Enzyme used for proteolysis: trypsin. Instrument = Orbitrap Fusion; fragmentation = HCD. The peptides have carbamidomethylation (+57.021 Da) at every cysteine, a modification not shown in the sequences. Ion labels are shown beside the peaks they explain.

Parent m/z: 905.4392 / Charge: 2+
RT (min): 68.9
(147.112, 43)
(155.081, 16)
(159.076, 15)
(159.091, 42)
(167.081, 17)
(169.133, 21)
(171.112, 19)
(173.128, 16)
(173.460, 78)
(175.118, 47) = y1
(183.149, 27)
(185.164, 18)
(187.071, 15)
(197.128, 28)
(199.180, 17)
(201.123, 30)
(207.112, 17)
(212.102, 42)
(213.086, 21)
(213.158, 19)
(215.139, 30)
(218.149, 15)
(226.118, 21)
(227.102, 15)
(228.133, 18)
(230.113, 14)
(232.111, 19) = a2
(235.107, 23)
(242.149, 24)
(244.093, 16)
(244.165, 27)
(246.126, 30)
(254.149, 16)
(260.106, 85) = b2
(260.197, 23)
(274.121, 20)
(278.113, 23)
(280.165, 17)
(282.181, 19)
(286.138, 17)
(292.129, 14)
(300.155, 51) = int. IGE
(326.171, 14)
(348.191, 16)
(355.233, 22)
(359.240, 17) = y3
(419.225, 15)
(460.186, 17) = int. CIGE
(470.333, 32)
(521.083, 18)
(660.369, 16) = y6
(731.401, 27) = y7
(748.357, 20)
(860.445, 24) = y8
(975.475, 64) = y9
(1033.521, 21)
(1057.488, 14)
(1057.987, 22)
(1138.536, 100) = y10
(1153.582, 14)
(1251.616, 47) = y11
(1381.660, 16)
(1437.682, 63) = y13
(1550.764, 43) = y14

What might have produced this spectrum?
* VCIGEIYDEATAEAIR (confidence 99%)

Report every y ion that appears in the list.
y1, y3, y6, y7, y8, y9, y10, y11, y13 and y14.

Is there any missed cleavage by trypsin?
Zero.

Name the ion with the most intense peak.
For m/z 1138.536, the assignment is y10: the last 10 residues (YDEATAEAIR), charge 1+.

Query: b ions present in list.
b2.